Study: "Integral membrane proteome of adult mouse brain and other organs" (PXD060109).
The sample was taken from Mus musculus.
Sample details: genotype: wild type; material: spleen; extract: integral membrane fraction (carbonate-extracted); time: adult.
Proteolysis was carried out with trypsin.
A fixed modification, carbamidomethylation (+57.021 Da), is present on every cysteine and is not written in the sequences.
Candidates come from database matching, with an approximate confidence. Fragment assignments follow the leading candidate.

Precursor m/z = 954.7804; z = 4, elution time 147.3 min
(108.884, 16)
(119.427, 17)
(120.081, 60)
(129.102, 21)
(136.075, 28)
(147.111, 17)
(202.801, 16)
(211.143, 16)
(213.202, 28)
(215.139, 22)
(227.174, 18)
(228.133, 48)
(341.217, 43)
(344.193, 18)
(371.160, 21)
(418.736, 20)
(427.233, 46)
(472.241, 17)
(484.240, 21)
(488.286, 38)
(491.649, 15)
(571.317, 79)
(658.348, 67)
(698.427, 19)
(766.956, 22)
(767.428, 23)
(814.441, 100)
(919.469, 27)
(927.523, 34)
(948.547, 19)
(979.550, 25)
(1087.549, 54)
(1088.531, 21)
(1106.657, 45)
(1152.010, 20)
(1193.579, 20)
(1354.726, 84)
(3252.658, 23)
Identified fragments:
| m/z | ion |
|---|---|
| 147.11 | y1 |
| 571.32 | y6 |
| 658.35 | y7 |
| 814.44 | y9 |
| 927.52 | y10 |
| 1087.55 | y11 |
| 1354.73 | y14 |
| 919.47 | y19++ |
| 228.13 | b2 |
| 341.22 | b3 |
| 488.29 | b4 |
| 698.43 | b6 |
| 1106.66 | b10 |
| 129.10 | y1-H2O |
| 211.14 | internal-PL |
| 215.14 | internal-TL |
| 227.17 | internal-LL |
| 344.19 | internal-PVF |
| 484.24 | internal-PGSEL |
| 120.08 | imm. F |
What it could be:
1) QVLFPLPTPLPVFTLLTTPGSELPAVCIGVSPGQAAK 90%
Modifications: only the fixed ones
Molecular formula: C178H287N41O49S
Monoisotopic mass: 3815.0947 Da
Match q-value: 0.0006
Species: Mus musculus
Neutral mass: 3815.092 Da
Residues the ladder does not order: Q1-V2, P5-L6, P7-L10, P11-T18, P19-L23, P24-V26, G29-V30, P32-A36